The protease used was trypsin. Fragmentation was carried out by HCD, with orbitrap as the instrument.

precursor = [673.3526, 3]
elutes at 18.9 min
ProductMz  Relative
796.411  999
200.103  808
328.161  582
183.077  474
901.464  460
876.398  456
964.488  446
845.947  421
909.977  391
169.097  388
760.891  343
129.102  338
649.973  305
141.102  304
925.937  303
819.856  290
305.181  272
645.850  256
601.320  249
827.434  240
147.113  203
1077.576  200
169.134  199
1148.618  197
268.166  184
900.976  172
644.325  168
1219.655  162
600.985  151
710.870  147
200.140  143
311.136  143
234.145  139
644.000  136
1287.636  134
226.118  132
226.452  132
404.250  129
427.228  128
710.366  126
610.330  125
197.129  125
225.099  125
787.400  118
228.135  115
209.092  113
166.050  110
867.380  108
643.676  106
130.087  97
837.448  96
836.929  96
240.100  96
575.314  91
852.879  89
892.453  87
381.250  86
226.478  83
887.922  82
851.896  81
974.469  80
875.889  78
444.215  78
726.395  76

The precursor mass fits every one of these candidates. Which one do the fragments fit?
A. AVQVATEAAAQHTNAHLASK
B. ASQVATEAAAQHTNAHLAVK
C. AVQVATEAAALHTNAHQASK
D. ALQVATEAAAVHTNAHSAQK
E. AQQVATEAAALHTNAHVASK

Answer E: AQQVATEAAALHTNAHVASK. Tally of matched b and y ions: 3 for A, 1 for B, 3 for C, 2 for D and 20 for E.

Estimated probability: 0.99
What each peak is: y1-H2O (129.102) | y1-NH3 (130.087) | y1 (147.113) | b2-NH3 (183.077) | b2 (200.103) | int QV-CO (200.140) | int QV (228.135) | y2 (234.145) | y3 (305.181) | b3-NH3 (311.136) | b3 (328.161) | y4 (404.250) | b4 (427.228) | y12-H2O++ (601.320) | y12++ (610.330) | y13++ (645.850) | y14++ (710.366) | y14++ isotope (710.870) | y7 (726.395) | y15++ (760.891) | y16-H2O++ (787.400) | y16++ (796.411) | y8 (827.434) | y17++ (845.947) | y18-H2O++ (900.976) | y18-NH3++ (901.464) | y18++ (909.977) | y9 (964.488) | y10 (1077.576) | y11 (1148.618) | y12 (1219.655)